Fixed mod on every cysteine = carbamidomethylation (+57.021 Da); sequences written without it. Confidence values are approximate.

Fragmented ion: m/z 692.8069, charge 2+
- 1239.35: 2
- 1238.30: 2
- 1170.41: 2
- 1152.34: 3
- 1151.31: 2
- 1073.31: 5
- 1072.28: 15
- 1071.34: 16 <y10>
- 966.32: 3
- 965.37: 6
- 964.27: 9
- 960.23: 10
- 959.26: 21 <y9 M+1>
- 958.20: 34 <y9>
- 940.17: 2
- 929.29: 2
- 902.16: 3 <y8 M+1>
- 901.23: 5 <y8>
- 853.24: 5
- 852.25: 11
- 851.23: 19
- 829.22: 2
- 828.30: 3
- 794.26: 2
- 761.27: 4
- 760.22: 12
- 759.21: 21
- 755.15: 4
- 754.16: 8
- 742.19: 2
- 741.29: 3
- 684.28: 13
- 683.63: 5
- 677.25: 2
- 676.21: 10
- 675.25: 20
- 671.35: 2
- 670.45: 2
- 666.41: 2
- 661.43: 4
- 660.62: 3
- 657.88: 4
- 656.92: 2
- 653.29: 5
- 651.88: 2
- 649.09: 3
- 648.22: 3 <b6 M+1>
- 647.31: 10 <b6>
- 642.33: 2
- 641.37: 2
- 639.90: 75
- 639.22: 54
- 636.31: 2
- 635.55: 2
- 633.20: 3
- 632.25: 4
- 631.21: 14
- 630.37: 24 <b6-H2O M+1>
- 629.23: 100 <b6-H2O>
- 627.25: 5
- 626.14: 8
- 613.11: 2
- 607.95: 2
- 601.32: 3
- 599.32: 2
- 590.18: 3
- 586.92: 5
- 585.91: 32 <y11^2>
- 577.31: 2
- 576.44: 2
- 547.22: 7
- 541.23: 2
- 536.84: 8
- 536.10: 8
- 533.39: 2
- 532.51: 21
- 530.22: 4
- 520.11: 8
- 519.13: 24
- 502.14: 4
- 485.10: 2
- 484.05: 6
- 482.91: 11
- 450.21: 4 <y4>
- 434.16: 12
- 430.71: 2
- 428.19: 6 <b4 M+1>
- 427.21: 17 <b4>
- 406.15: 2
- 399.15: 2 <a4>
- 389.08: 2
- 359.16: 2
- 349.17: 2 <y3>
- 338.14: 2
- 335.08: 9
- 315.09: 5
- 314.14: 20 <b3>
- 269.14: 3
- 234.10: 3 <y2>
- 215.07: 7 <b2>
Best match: DVVIGM(+31.99)GACTDSK
Estimated probability: 0.90
Modified residues: dioxidation on M6
Precursor error: -1.3 ppm
Matched intensity: 35%
Taxon: Escherichia coli
Observed mass: 1383.599 Da

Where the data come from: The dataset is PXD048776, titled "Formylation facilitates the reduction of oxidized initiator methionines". Source species: Escherichia coli. The study asks how formylation or acetylation of initiator methionines affects their oxidation and their enzymatic reduction by methionine sulfoxide reductases. These two runs appear to be in vitro assays of a formylated MobB N-terminal substrate reduced by MsrA or by MsrB. The sample: method: C18 nanoLC, Orbitrap Fusion Lumos, positive mode, DDA CID. Proteins were digested with trypsin. Fragmentation technique: CID. Low-resolution MS/MS; allow 0.5 m/z on fragment masses.